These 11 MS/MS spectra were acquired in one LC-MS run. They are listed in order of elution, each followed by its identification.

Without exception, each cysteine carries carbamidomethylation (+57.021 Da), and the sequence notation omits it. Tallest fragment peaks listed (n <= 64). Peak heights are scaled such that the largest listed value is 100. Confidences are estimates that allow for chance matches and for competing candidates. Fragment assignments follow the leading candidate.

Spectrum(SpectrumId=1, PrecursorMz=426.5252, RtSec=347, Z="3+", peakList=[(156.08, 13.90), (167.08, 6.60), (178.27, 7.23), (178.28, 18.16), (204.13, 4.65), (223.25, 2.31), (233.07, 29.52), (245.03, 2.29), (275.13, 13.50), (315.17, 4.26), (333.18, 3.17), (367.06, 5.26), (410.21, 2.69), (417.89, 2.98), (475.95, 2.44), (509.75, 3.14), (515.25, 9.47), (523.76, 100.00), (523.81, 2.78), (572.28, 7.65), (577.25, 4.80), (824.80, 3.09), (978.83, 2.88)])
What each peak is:
* 515.25 = b5
* 572.28 = b6
* 577.25 = y5
* 204.13 = y2
* 315.17 = y3-H2O
* 333.18 = y3
Peptide: GSRVDGEDEEGK (90%)

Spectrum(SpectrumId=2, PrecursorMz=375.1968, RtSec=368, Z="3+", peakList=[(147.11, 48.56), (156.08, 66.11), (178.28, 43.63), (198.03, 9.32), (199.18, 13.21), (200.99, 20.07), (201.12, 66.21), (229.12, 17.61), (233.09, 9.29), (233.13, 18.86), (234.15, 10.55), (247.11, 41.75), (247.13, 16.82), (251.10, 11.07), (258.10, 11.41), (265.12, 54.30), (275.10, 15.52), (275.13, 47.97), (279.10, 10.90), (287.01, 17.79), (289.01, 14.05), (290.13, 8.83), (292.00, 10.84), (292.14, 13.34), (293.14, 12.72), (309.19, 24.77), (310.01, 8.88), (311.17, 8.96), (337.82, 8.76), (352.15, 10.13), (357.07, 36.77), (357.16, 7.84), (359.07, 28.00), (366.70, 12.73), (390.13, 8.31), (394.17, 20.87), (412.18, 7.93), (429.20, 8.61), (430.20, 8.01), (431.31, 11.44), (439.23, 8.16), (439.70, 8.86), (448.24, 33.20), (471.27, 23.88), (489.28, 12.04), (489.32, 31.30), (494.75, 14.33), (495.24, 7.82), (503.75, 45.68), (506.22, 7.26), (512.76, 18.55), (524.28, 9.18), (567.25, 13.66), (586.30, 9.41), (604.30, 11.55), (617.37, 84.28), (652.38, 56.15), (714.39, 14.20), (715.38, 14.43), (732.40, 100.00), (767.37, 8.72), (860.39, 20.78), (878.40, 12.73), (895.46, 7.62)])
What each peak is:
* 732.40 = y6
* 617.37 = y5
* 201.12 = a2
* 147.11 = y1
* 503.75 = y8-H2O^2
* 448.24 = y7^2
* 309.19 = y5^2
* 471.27 = GERK internal
* 512.76 = y8^2
* 229.12 = b2
* 715.38 = y6-NH3
* 714.39 = y6-H2O
* 366.70 = y6^2
* 431.31 = y3
* 439.23 = y7-H2O^2
* 895.46 = y7
Peptide: VEYDGERKK (99%)

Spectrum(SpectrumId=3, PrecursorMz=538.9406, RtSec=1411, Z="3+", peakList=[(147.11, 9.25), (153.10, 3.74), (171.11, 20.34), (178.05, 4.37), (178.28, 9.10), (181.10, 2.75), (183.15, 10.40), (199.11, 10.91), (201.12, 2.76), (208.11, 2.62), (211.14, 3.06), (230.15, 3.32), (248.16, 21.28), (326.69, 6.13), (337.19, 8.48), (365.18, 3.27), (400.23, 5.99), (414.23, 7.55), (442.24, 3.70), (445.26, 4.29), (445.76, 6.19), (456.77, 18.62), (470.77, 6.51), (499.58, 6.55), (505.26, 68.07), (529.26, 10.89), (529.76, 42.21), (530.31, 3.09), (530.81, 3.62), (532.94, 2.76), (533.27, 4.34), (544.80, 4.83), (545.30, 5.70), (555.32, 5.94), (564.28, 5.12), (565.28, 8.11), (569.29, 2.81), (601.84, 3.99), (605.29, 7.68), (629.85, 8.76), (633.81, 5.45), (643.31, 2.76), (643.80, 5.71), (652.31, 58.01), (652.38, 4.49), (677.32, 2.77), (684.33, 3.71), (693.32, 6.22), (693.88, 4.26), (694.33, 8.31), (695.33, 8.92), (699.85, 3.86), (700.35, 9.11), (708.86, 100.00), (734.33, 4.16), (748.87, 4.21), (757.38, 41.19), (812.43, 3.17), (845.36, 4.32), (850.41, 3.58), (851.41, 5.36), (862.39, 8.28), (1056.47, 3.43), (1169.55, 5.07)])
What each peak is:
* 708.86 = y12^2
* 505.26 = y13^3
* 652.31 = y11^2
* 757.38 = y13^2
* 248.16 = y2
* 171.11 = a2
* 199.11 = b2
* 183.15 = PL-CO internal
* 147.11 = y1
* 700.35 = y12-NH3^2
* 862.39 = y7
* 605.29 = y5
* 643.80 = y11-NH3^2
* 652.38 = PLGRID internal
* 533.27 = precursor-H2O^3 M+1
* 845.36 = y7-NH3
* 748.87 = y13-NH3^2
* 734.33 = y6
* 699.85 = y12-H2O^2
* 684.33 = b12^2
* 442.24 = GRID internal
* 230.15 = y2-H2O
* 211.14 = PL internal
* 643.31 = y11-H2O^2
* 532.94 = precursor-H2O^3
* 181.10 = b2-H2O
Peptide: TPLGRIDQENNETK (99%)

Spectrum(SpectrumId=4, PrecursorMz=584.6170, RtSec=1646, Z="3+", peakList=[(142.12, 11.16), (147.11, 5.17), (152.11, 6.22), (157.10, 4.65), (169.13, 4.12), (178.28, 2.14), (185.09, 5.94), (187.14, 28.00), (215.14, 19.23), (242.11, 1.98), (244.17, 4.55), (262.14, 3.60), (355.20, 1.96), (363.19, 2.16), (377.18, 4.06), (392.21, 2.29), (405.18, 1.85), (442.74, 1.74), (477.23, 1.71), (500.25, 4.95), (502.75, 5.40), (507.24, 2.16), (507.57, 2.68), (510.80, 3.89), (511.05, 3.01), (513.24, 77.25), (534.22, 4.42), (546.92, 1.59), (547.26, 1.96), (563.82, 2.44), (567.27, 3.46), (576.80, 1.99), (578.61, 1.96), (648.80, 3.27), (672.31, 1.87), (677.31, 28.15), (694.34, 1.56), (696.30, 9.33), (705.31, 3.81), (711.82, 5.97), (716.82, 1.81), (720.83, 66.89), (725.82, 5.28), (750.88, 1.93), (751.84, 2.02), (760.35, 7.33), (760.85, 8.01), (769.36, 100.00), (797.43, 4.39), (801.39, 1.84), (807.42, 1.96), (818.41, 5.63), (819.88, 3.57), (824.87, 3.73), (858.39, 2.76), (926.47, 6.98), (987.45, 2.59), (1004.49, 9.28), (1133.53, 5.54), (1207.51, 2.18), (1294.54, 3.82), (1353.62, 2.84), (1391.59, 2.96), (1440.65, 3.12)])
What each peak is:
* 769.36 = y13^2
* 513.24 = y13^3
* 720.83 = y12^2
* 677.31 = y11^2
* 187.14 = a2
* 215.14 = b2
* 1004.49 = y8
* 760.85 = y13-NH3^2
* 760.35 = y13-H2O^2
* 711.82 = y12-H2O^2
* 185.09 = PS internal
* 818.41 = y7
* 1133.53 = y9
* 502.75 = y8^2
* 147.11 = y1
* 157.10 = PS-CO internal
* 534.22 = PSGYE internal
* 262.14 = y2
* 819.88 = y14^2
* 567.27 = y9^2
* 648.80 = y10^2
* 1440.65 = y12
* 1353.62 = y11
* 363.19 = y3
* 242.11 = PSG internal
* 547.26 = y14^3 M+1
* 578.61 = precursor-H2O^3
* 405.18 = PSGY internal
* 801.39 = y7-NH3
* 477.23 = y4
* 546.92 = y14^3
Peptide: LTPSGYEWGRQNTDK (99%)

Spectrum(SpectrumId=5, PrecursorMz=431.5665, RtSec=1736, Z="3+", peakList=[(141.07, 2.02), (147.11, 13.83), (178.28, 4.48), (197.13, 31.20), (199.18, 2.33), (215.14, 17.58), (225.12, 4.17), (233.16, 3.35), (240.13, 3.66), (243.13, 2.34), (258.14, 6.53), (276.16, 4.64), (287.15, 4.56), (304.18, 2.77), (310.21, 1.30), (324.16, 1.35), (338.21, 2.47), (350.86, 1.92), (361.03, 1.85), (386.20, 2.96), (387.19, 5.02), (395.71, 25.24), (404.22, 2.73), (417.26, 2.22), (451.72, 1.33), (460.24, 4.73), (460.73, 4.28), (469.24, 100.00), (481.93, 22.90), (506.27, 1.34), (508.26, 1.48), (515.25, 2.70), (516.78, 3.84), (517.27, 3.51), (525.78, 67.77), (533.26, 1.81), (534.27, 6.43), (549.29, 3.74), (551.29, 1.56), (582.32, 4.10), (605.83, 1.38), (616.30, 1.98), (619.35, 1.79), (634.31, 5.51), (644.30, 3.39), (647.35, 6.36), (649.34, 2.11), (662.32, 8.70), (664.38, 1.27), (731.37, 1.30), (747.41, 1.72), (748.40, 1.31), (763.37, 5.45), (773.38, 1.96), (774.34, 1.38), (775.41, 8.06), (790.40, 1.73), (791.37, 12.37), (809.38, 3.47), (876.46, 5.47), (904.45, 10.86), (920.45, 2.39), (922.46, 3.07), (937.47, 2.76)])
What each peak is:
* 469.24 = y7^2
* 525.78 = y8^2
* 395.71 = y6^2
* 215.14 = a2
* 147.11 = y1
* 258.14 = y2-H2O
* 534.27 = FRTE internal
* 634.31 = y5
* 387.19 = y3-NH3
* 460.24 = y7-H2O^2
* 276.16 = y2
* 460.73 = y7-NH3^2
* 225.12 = b2-H2O
* 582.32 = y9^2
* 516.78 = y8-H2O^2
* 517.27 = y8-NH3^2
* 386.20 = y3-H2O
* 304.18 = FR internal
* 937.47 = y7
* 404.22 = y3
* 338.21 = b3-H2O
* 920.45 = y7-NH3
* 243.13 = b2
* 417.26 = LFR internal
* 773.38 = y6-NH3
* 350.86 = y8^3
* 533.26 = y4
* 790.40 = y6
Peptide: ELLFRTEQEK (99%)

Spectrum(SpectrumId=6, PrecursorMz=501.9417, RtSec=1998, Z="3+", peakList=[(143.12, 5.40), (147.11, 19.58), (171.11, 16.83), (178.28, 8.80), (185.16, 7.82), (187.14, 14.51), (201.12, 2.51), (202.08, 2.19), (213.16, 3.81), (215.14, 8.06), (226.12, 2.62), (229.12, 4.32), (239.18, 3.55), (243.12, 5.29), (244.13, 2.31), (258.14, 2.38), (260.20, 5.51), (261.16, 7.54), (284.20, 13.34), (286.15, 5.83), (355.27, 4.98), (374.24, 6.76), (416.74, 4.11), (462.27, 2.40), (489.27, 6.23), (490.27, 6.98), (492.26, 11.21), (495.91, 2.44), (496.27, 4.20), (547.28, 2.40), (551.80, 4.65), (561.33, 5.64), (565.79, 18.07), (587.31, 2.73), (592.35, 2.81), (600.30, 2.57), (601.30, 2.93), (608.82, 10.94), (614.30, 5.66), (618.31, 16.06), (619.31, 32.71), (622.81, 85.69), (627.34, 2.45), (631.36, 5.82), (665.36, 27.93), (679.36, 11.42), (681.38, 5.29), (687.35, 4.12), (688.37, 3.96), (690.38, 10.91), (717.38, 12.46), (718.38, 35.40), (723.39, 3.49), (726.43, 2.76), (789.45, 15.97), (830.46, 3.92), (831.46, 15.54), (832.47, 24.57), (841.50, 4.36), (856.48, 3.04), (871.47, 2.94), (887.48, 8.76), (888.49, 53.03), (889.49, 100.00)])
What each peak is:
* 622.81 = b10^2
* 665.36 = y11-H2O^2
* 147.11 = y1
* 565.79 = b9^2
* 679.36 = b11^2
* 492.26 = b8^2
* 261.16 = y4^2
* 374.24 = y3
* 286.15 = b2
* 614.30 = b10-NH3^2
* 260.20 = y2
* 496.27 = precursor-NH3^3
* 723.39 = y6
* 592.35 = y5
Peptide: REERPLMAFNIK (99%)
Probable second peptide in the scan: IGLVEDLNK (2+, m/z 500.79): b2 171.11, b3 284.20, y4 489.27, y5 618.31, y6 717.38, y7 830.46, y8 887.48

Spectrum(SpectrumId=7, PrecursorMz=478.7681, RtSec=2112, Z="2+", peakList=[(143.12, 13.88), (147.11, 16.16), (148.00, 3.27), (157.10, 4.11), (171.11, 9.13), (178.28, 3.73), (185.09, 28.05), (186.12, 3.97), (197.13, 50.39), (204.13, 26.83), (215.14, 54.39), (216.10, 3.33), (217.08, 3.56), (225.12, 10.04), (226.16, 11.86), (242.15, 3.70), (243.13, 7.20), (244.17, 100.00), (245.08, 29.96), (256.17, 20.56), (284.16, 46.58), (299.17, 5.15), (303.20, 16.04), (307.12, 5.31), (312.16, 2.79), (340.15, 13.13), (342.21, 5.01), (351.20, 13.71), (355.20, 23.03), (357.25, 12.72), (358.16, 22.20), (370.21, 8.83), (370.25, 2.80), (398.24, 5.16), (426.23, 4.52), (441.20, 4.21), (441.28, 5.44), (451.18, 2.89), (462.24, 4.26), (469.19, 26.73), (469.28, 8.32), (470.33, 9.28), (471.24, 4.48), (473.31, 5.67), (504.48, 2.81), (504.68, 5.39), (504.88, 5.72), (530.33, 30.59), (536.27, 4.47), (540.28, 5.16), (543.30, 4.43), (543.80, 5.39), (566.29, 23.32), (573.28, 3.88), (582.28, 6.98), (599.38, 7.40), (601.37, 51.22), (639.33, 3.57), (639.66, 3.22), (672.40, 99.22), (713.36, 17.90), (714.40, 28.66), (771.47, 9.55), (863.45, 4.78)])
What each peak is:
* 244.17 = y2
* 215.14 = a2
* 714.40 = y6
* 469.19 = b4-H2O
* 358.16 = b3
* 147.11 = y1
* 340.15 = b3-H2O
* 357.25 = y3
* 226.16 = y2-H2O
* 225.12 = b2-H2O
* 470.33 = y4
* 599.38 = y5
* 243.13 = b2
* 582.28 = b5-H2O
* 471.24 = IDEL internal
Peptide: EIDELIPK (99%)

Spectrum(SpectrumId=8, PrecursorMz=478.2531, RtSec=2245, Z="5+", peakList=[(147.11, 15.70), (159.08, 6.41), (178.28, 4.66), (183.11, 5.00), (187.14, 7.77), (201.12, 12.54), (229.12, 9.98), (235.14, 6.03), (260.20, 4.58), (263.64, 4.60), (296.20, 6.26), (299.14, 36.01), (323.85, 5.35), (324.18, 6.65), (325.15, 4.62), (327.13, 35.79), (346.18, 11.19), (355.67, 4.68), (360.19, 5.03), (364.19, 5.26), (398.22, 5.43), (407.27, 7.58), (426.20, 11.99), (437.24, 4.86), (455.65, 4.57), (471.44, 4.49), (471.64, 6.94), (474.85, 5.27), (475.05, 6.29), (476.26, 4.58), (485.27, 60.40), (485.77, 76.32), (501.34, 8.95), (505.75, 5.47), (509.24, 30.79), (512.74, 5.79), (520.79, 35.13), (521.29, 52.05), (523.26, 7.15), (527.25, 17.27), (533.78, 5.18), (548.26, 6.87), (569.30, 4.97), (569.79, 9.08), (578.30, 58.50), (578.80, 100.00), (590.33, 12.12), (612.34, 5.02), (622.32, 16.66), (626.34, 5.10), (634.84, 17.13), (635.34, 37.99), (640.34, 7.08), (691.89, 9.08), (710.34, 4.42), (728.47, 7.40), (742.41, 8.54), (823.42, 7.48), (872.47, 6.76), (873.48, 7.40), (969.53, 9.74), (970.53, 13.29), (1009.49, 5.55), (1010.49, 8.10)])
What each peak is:
* 147.11 = y1
* 590.33 = y10^2
* 548.26 = b10^2
* 475.05 = precursor-NH3^5 M+1
* 512.74 = b9^2
* 474.85 = precursor-NH3^5
* 533.78 = y9^2
Peptide: NHGTRESLEALLQRAVAHCPK (90%)

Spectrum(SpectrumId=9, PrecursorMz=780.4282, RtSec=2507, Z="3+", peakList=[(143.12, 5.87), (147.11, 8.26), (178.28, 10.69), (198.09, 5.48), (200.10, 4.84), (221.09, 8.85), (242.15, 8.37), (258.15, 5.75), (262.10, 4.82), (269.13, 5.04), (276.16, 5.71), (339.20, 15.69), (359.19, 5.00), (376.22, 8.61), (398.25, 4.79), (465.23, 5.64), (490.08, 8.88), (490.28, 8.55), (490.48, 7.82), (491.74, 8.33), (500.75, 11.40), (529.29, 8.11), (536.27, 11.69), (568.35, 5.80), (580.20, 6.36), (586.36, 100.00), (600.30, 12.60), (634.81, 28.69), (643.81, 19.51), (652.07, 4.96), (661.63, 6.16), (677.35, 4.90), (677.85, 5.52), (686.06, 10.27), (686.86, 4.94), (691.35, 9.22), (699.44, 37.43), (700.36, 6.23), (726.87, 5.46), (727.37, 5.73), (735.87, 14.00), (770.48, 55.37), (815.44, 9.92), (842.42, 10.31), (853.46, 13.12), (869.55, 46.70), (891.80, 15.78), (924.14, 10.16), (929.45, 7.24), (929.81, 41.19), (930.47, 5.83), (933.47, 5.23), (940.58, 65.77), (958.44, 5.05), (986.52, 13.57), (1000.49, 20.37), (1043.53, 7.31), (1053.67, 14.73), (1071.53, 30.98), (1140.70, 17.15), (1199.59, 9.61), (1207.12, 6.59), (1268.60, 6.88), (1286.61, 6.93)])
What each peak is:
* 586.36 = y5
* 940.58 = y9
* 770.48 = y7
* 869.55 = y8
* 699.44 = y6
* 1071.53 = b10
* 634.81 = b12-H2O^2
* 1000.49 = b9
* 643.81 = b12^2
* 1140.70 = y11
* 339.20 = PLQ internal
* 1053.67 = y10
* 735.87 = b14^2
* 600.30 = b11^2
* 536.27 = b10^2
* 500.75 = b9^2
* 842.42 = b7
* 1199.59 = b11
* 691.35 = b13-H2O^2
* 376.22 = y3
* 242.15 = b2
* 491.74 = b9-H2O^2
* 147.11 = y1
* 529.29 = b4
* 1043.53 = a10
* 929.45 = b8
* 1286.61 = b12
* 1268.60 = b12-H2O
* 700.36 = b13^2
* 568.35 = y5-H2O
* 727.37 = b14-H2O^2 M+1
* 465.23 = b8^2
* 726.87 = b14-H2O^2
* 359.19 = y3-NH3
* 200.10 = AQ internal
* 398.25 = b3
Peptide: IQRMPSESAAQSLAVALPLQTK (99%)

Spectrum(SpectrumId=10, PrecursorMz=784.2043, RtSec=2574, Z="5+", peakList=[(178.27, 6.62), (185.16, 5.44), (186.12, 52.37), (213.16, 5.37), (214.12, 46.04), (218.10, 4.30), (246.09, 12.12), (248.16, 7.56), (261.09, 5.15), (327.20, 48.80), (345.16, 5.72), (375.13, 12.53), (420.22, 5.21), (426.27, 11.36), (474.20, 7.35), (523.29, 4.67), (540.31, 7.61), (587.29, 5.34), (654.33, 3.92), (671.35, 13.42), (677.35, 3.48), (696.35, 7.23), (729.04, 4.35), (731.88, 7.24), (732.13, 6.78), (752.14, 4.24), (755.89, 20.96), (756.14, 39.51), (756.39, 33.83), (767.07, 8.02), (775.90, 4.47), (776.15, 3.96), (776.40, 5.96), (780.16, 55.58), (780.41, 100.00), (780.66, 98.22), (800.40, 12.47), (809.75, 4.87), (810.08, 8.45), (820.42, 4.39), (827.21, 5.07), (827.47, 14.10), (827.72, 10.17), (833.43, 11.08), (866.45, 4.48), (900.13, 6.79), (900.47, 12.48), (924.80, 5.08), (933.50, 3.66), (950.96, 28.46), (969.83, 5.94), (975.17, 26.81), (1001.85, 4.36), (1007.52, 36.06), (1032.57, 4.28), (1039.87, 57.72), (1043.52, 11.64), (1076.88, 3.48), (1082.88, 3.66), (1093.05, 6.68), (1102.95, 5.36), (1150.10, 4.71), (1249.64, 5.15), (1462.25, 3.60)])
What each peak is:
* 1039.87 = y30^3
* 186.12 = a2
* 327.20 = b3
* 214.12 = b2
* 1007.52 = y29^3
* 950.96 = y18^2
* 975.17 = y28^3
* 671.35 = b6
* 375.13 = NME internal
* 900.47 = y26^3 M+1
* 800.40 = b7
* 246.09 = NM internal
* 1043.52 = y20^2
* 426.27 = b4
* 833.43 = y24^3
* 810.08 = y23^3 M+1
* 540.31 = b5
* 248.16 = y2
* 474.20 = VNME internal
* 900.13 = y26^3
* 1093.05 = y21^2
* 345.16 = VNM internal
* 185.16 = VI-CO internal
* 213.16 = VI internal
* 420.22 = PPPQ internal
* 1249.64 = y24^2
* 261.09 = ME internal
* 809.75 = y23^3
* 523.29 = b5-NH3
* 866.45 = b24^3
* 729.04 = y21^3
* 218.10 = NM-CO internal
* 654.33 = b6-NH3
* 1082.88 = y31^3
* 1462.25 = y28^2
Peptide: NVIVNMEPPPQTVAELVGKPSHQMSRSDAESLAGVTK (90%)

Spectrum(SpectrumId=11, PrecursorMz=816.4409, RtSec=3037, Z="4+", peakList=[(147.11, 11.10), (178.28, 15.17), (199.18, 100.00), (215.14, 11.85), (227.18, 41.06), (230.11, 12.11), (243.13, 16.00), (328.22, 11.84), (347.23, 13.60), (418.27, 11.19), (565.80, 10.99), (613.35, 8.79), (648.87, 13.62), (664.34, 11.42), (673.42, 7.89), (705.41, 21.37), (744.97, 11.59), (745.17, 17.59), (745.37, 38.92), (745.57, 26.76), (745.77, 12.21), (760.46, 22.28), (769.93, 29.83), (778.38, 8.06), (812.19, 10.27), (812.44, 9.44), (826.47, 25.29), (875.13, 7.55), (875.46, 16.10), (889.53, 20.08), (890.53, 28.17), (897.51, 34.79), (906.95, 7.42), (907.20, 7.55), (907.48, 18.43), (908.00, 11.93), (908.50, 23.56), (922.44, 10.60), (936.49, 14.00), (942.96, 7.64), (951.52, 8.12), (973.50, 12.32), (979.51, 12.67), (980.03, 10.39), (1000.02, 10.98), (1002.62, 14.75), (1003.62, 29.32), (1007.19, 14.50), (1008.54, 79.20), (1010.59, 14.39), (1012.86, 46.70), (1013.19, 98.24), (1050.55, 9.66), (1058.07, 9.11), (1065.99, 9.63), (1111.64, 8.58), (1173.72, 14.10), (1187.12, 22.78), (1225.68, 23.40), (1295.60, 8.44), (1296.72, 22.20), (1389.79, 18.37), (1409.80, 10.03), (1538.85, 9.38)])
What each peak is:
* 199.18 = a2
* 1013.19 = y30^3 M+1
* 1008.54 = y20^2
* 1012.86 = y30^3
* 227.18 = b2
* 897.51 = y9
* 769.93 = y15^2
* 826.47 = y16^2
* 908.50 = y17^2 M+1
* 1225.68 = y12
* 1187.12 = y24^2
* 760.46 = y8
* 1296.72 = y13
* 705.41 = y14^2
* 907.48 = y27^3
* 875.46 = y26^3 M+1
* 243.13 = LE internal
* 1010.59 = y10
* 936.49 = y28^3
* 648.87 = y13^2
* 347.23 = y3
* 230.11 = TQ internal
* 908.00 = y17^2
* 215.14 = LT internal
* 328.22 = b3
* 418.27 = y4
* 147.11 = y1
* 565.80 = b11-H2O^2
* 1000.02 = y20-NH3^2
* 980.03 = y19^2
* 812.19 = precursor-NH3^4
* 1409.80 = y14
* 1050.55 = y31^3
* 812.44 = precursor-NH3^4 M+1
* 1538.85 = y15
* 1058.07 = y21^2
* 613.35 = y12^2
* 1111.64 = y11
* 951.52 = y18^2
* 673.42 = y7
* 875.13 = y26^3
Peptide: LLTQSPHIGNSVGGSYLELANTLHSAALASLK (99%)

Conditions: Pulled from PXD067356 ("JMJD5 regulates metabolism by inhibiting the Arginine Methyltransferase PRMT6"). The study covers Homo sapiens and Mus musculus. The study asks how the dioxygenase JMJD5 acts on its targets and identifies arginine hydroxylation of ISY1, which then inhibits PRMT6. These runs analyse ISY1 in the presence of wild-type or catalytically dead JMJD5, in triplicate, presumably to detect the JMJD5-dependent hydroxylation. Conditions of this sample: genotype: JMJD5 wild type. Enzyme: trypsin. Run on Orbitrap Fusion Lumos, fragmented with HCD.